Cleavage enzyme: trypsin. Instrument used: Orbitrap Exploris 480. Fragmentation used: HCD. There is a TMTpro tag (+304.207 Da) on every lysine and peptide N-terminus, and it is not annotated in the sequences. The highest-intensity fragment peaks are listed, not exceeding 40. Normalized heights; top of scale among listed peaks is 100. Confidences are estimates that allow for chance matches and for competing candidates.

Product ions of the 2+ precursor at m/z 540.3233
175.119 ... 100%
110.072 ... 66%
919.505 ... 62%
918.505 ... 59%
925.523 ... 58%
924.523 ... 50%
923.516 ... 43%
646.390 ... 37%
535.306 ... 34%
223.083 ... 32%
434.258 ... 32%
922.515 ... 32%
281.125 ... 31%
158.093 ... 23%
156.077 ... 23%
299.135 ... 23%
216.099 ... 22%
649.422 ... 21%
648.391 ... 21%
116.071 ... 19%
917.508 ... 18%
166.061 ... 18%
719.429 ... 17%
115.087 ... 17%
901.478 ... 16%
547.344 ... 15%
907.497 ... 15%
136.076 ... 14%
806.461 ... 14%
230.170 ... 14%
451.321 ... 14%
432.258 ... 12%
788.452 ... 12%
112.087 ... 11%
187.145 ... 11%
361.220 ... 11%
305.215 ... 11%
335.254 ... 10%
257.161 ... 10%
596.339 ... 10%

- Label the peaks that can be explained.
  175.119 [y1 +R] | 361.220 [y3 +SV] | 432.258 [y4 +A] | 646.390 [y6 +TI] | 434.258 [b1 +E] | 535.306 [b2 +T] | 648.391 [b3 +I] | 719.429 [b4 +A] | 806.461 [b5 +S] | 158.093 [y1-NH3] | 257.161 [y2-NH3] | 788.452 [b5-H2O] | 112.087 [immonium R-NH3] | 305.215 [whole tag]

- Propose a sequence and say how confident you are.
  ETIASVR, probability 99%

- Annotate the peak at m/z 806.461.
  Peak m/z 806.461 -> b5: the first 5 residues (ETIAS), charge 1+.